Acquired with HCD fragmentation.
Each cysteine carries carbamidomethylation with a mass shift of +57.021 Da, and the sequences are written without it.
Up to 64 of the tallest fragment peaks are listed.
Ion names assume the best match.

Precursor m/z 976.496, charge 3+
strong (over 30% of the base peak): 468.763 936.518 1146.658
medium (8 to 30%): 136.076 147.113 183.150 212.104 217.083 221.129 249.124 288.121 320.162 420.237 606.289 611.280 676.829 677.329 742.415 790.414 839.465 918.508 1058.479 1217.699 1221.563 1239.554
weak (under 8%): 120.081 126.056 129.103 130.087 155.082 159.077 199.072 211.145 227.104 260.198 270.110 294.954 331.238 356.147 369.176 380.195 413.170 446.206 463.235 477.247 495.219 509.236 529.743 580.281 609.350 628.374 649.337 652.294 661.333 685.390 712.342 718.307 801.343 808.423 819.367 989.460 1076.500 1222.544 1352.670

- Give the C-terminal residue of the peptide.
  Lysine (K)

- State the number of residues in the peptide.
  30 amino acid residues.

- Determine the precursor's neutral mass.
  Applying (m/z − 1.00728) × 3 yields 2926.466 Da.

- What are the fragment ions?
  120.081 [immonium F], 129.103 [y1-H2O], 130.087 [y1-NH3], 136.076 [immonium Y], 147.113 [y1], 155.082 [int. GP], 159.077 [int. AS], 183.150 [int. PL-CO], 199.072 [int. SE-H2O], 211.145 [int. PL], 212.104 [int. PGG], 217.083 [int. SE], 221.129 [a2], 227.104 [int. PE], 249.124 [b2], 260.198 [y2], 270.110 [int. ASE-H2O], 288.121 [int. ASE], 320.162 [b3], 331.238 [y3], 356.147 [int. PEE], 369.176 [int. PAEA], 380.195 [int. PGGPA], 413.170 [int. GPEE], 420.237 [y9 2+], 446.206 [b5-H2O], 468.763 [y10 2+], 477.247 [int. PPGGPA], 509.236 [int. PGGPAE], 609.350 [y13 2+], 628.374 [y6], 685.390 [y7], 742.415 [y8], 801.343 [b8-H2O], 839.465 [y9], 918.508 [y10-H2O], 936.518 [y10], 989.460 [b10], 1058.479 [b11-H2O], 1076.500 [b11], 1146.658 [y12], 1217.699 [y13], 1239.554 [b12]

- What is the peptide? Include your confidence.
  TFASGPEEGLSYLAASEAPLPPGGPAEAIK
Confidence: 0.99

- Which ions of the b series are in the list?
  b2, b3, b10, b11 and b12.

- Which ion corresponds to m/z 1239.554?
  The ion b12 accounts for m/z 1239.554: the first 12 residues (TFASGPEEGLSY), charge 1+.

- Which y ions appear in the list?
  y1, y2, y3, y6, y7, y8, y9, y10, y12 and y13.